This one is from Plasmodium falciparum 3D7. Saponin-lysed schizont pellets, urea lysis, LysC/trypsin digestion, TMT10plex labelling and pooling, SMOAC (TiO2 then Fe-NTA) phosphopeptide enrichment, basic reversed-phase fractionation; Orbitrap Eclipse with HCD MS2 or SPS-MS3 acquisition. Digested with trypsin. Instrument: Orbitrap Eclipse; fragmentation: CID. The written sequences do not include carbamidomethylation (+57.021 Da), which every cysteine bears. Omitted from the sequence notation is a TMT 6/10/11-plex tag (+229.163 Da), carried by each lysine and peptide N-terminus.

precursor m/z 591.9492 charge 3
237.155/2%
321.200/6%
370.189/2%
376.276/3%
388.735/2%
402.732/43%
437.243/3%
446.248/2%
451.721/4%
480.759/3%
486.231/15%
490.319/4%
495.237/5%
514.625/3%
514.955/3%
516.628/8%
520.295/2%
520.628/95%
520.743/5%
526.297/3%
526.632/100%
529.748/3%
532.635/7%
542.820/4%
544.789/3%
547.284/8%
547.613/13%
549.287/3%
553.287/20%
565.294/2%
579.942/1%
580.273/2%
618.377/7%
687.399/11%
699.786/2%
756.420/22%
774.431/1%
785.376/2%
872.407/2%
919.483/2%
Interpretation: SRVS(ph)YSS(ph)QNK
Match confidence: 65%
Other possibilities: S(ph)RVSYSS(ph)QNK (prob. 35%)
Positional isomers that this scan does not fully resolve.
From protein: Regulator of chromosome condensation, putative (PF3D7_0418600, Q8I1Q1); Residues: 1892-1901; Species: Plasmodium falciparum; Precursor neutral mass: 1772.826 Da
Annotation for the first candidate: 237.155 b2++, 321.200 b4-H3PO4++, 370.189 b4++, 376.276 y1, 402.732 b5-H3PO4++, 446.248 b6-H3PO4++, 451.721 b5++, 486.231 b6-H2O++, 490.319 y2, 495.237 b6++, 529.748 b7-H3PO4++, 618.377 y3, 687.399 y4-H3PO4, 699.786 b9++, 774.431 y5-H3PO4, 785.376 y4, 872.407 y5